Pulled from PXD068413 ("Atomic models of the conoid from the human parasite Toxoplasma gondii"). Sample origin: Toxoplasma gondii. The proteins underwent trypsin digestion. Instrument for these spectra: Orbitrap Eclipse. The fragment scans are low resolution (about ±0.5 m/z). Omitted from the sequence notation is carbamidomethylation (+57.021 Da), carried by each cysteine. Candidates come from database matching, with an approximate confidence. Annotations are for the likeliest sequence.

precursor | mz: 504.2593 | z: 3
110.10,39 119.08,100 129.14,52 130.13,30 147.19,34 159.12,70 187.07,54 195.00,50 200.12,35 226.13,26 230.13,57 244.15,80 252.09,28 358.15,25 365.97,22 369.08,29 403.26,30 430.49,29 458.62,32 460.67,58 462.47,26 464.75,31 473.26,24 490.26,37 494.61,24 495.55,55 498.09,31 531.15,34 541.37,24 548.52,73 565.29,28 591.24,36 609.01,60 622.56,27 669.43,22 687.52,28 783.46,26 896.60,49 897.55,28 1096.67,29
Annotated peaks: 147.19 y1; 403.26 y4; 669.43 y6; 783.46 y7; 896.60 y8; 548.52 y10++; 365.97 y10+++; 230.13 b2; 129.14 y1-H2O; 110.10 imm(H); 897.55 y8 iso1
Plausible peptides:
1. TQSVAQLNEHAANK, 99%
PTMs: none | Formula: C62H103N21O23 | Calculated monoisotopic mass: 1509.7536 Da | Share of listed intensity explained: 28% | Neutral mass: 1509.756 Da